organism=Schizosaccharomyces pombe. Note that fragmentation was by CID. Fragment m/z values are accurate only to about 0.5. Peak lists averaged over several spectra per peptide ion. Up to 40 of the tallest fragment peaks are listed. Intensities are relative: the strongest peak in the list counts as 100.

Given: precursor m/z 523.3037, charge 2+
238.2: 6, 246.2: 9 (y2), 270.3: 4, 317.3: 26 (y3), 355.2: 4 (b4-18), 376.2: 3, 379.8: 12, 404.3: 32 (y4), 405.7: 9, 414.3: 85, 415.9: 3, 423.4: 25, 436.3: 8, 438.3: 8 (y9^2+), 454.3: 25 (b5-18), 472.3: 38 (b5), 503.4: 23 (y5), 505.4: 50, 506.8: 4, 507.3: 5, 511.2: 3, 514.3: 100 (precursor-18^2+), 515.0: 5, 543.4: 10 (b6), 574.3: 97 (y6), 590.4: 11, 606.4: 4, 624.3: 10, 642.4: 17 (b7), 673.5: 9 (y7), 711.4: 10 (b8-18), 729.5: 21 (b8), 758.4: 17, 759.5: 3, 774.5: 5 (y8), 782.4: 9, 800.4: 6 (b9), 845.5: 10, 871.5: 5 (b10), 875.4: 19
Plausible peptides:
- AVTTVAVSAAR, 99%
Modified residues: none
Monoisotopic mass: 1044.5928 Da
Cleavages seen: 9 of 10
Source protein: ATP-dependent RNA helicase dbp9 (dbp9, O60080)
Protein positions: 487-497
Order not shown by the fragments: A1-V2